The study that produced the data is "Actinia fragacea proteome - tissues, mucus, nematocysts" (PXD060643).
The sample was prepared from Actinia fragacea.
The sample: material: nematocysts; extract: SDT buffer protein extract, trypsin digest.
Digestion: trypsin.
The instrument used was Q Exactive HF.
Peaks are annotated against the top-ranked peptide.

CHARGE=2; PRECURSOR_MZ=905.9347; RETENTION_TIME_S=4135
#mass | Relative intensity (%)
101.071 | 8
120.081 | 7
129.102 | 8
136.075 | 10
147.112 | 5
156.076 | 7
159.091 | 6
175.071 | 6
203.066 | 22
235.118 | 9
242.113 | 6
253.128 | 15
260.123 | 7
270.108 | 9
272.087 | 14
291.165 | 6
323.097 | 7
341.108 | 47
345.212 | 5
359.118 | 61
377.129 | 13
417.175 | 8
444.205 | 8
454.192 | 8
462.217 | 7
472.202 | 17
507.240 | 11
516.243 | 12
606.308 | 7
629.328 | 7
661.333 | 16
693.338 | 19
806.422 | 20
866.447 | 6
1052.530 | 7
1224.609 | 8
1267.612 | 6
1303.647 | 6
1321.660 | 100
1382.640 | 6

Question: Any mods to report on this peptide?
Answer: No modifications to list.

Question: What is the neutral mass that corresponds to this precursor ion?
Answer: From (m/z − 1.00728) × 2 we get 1809.855 Da.

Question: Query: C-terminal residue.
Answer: The residue is lysine (K).

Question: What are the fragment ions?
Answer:
147.112,y1
291.165,y3
507.240,y5
606.308,y6
693.338,y7
806.422,y8
1224.609,y12
1321.660,y13
661.333,y13^2+
203.066,b2
377.129,b4
129.102,y1-H2O
1303.647,y13-H2O
272.087,b3-H2O
359.118,b4-H2O
472.202,b5-H2O
175.071,a2
270.108,int PGD
417.175,int PGDF
516.243,int PGDFV
629.328,int PGDFVL
120.081,F immonium

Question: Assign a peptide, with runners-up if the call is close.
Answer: DSSSIPGDFVLSVSESGK (99%)